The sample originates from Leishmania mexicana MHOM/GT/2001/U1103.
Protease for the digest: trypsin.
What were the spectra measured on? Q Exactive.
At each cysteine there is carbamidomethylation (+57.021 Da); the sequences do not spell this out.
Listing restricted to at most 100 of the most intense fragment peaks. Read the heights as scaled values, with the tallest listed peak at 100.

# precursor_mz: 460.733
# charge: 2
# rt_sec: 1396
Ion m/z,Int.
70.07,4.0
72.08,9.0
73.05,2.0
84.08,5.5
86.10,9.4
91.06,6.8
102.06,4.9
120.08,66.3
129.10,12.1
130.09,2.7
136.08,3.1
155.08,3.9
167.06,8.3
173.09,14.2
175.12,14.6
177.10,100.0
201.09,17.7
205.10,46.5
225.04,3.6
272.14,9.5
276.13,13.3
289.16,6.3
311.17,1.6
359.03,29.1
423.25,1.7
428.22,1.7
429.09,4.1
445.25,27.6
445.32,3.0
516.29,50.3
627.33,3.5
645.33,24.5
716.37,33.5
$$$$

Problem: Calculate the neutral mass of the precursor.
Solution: 919.451 Da; that is (m/z − 1.00728) times 2.

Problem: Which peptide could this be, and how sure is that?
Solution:
1) GFAEAGVNR (0.99)

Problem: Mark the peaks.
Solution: {"175.12": "y1+", "289.16": "y2+", "445.25": "y4+", "516.29": "y5+", "645.33": "y6+", "716.37": "y7+", "205.10": "b2+", "276.13": "b3+", "272.14": "y2-NH3+", "428.22": "y4-NH3+", "627.33": "y6-H2O+", "177.10": "a2+", "173.09": "AE-CO internal", "201.09": "AE internal", "72.08": "imm V", "102.06": "imm E", "120.08": "imm F"}

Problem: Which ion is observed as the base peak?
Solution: m/z 177.10, ion a2+, the first 2 residues (GF), charge 1+, minus CO.

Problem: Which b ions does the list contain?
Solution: b2 and b3.